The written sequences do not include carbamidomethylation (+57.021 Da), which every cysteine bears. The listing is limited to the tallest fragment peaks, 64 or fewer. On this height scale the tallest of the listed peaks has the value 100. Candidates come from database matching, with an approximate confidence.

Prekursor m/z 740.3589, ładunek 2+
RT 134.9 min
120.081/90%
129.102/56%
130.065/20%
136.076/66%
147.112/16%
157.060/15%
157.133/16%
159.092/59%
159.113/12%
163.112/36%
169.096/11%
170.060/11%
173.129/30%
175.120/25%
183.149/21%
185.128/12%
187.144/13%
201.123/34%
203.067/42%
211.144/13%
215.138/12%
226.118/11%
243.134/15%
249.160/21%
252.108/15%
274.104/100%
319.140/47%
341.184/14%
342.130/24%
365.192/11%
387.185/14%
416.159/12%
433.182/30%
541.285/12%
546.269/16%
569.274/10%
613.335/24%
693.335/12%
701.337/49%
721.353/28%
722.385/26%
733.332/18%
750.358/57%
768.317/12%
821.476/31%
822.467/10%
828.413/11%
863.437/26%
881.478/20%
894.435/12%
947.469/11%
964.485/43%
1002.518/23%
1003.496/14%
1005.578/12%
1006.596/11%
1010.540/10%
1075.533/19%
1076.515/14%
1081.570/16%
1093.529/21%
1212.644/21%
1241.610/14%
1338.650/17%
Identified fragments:
y2 319.140
y3 433.182
y4 546.269
y5 693.335
y6 750.358
y7 863.437
y8 964.485
y9 1093.529
b2 203.067
b3 274.104
b4 387.185
y3-17 416.159
y6-17 733.332
y8-17 947.469
y9-18 1075.533
y9-17 1076.515
int. AL-28 157.133
int. AL 185.128
int. TL-28 187.144
int. TL 215.138
int. LE 243.134
int. NH 252.108
int. LNH 365.192
Imm-F 120.081
Imm-Y 136.076
Candidate sequences:
1. SDALETLGFLNHY - 99%
PTMs: none
Calculated mass: 1478.7042 Da
Precursor error: -0.6 ppm
Share of listed intensity explained: 47%
Backbone bonds with an ion: 10 of 12
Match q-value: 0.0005
Source protein: Heterogeneous nuclear ribonucleoprotein L (HNRNPL, P14866)
Protein positions: 553-565

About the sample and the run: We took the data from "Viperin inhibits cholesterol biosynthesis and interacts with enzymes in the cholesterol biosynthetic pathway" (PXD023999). Sample from Homo sapiens. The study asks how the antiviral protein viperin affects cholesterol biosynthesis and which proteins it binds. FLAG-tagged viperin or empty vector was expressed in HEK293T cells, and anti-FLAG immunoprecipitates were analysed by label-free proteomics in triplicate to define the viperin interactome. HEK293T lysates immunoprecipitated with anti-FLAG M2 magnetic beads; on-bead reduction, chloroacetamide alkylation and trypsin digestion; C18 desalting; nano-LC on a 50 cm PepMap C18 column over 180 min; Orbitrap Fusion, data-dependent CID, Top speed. Experimental condition: strain: HEK293T; material: cells; genotype: 3x-FLAG-viperin overexpression; treatment: anti-FLAG pull-down; extract: anti-FLAG immunoprecipitation. Digestion protease: trypsin. Recorded with HCD fragmentation (instrument: Orbitrap Fusion).